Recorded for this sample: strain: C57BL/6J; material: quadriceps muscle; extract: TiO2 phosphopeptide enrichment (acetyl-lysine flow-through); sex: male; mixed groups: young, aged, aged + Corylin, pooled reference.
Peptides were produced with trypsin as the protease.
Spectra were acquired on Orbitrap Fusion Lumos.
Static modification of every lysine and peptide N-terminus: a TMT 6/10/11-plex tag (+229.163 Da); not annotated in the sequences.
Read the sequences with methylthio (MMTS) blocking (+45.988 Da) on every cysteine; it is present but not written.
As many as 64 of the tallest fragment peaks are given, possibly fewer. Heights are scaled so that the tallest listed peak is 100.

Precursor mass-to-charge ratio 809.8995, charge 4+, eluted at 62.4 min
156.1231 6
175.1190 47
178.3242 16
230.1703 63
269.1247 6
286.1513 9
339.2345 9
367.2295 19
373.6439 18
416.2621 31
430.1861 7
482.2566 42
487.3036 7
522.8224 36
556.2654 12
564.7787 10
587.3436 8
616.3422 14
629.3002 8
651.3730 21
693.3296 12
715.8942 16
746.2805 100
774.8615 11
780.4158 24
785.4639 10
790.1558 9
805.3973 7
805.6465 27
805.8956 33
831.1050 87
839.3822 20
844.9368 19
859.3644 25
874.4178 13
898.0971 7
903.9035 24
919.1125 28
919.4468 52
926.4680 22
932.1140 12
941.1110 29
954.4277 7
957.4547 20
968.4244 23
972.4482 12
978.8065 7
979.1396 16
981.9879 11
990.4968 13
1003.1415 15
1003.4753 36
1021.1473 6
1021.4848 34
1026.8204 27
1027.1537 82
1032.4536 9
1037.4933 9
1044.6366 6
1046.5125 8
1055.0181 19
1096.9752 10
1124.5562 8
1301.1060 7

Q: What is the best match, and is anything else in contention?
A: {"HDCDLLREQYEEEQEAKAELQR": "confident"}

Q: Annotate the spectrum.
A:
175.1190,y1
230.1703,whole tag
286.1513,y2-NH3
339.2345,a1
367.2295,b1
373.6439,b4++
416.2621,y3
430.1861,b5++
482.2566,b2
487.3036,y6++
522.8224,y7++
556.2654,b7-NH3++
564.7787,b7++
587.3436,y8++
616.3422,y5
629.3002,b8++
651.3730,y9++
693.3296,b9++
715.8942,y10++
746.2805,b4
774.8615,b10++
780.4158,y11++
805.3973,precursor-H2O++++
805.6465,precursor-NH3++++
805.8956,precursor-NH3++++ isotope
831.1050,y18+++
839.3822,b11++
844.9368,y12++
859.3644,b5
874.4178,b17+++
898.0971,b18+++
903.9035,b12++
919.1125,y20+++
919.4468,y20+++ isotope
926.4680,y13++
941.1110,b19+++
957.4547,y21+++
968.4244,b13++
972.4482,b6
978.8065,b20+++
979.1396,b20+++ isotope
981.9879,y14-NH3++
990.4968,y14++
1021.4848,b21+++
1032.4536,b14++
1044.6366,y7
1046.5125,y15-NH3++
1055.0181,y15++
1096.9752,b15++
1124.5562,y16-NH3++

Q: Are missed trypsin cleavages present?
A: 2; cleavage was missed after R7 and K17.

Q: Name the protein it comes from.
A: Myosin-4 (Myh4, Q5SX39), residues 1342 to 1363; it is shared, with other genes numbering 1.